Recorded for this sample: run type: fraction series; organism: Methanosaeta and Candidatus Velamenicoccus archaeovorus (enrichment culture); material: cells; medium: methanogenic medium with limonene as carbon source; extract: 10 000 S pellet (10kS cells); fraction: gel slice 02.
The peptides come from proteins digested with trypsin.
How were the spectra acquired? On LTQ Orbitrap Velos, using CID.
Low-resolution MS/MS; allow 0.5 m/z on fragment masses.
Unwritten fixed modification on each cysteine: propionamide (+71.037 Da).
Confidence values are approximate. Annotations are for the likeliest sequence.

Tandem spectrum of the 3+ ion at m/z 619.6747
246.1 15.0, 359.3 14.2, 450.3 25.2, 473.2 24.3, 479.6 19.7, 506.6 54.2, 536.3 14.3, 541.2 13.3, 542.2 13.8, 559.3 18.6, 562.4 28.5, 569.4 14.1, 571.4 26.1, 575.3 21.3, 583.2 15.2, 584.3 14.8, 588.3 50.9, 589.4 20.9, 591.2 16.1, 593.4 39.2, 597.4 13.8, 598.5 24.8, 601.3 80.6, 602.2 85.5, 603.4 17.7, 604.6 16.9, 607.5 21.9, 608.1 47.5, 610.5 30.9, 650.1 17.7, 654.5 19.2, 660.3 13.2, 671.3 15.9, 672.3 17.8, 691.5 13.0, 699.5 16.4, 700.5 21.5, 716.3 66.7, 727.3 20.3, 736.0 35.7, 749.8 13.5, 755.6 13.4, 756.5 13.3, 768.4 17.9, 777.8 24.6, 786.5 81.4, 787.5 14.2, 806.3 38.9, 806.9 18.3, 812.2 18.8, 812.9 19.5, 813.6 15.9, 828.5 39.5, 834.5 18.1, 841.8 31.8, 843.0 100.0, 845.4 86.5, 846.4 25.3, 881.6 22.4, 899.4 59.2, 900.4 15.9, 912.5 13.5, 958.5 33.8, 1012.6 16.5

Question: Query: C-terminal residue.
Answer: Arginine, i.e. R.

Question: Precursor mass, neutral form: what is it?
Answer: Multiplying (m/z − 1.00728) by 3 gives a neutral mass of 1856.002 Da.

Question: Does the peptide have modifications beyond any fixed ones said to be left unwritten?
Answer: No, none.

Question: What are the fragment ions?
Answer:
246.1  y_2+ +AR
359.3  y_3+ +L
473.2  y_4+ +N
588.3  y_5+ +D
716.3  y_6+ +Q
845.4  y_7+ +E
958.5  y_8+ +L
536.3  y_9++ +I
593.4  y_10++ +N
650.1  y_11++ +L
700.5  y_12++ +T
736.0  y_13++ +A
843.0  y_15++ +LT
559.3  b_6+
672.3  b_7+ +L
899.4  b_9+ +NI
450.3  b_9++
1012.6  b_10+ +L
506.6  b_10++
806.3  b_15++
841.8  b_16++ +A
768.4  b_8-H2O+
562.4  b_11-H2O++
571.4  b_11++ or y_5-NH3+
786.5  y_14++ or b_8+
589.4  y_5+ isotope
846.4  y_7+ isotope
900.4  b_9+ isotope

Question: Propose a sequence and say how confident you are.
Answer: TALTATLNILEQDNLAR
Match confidence: very strong, 99%
Other candidates: none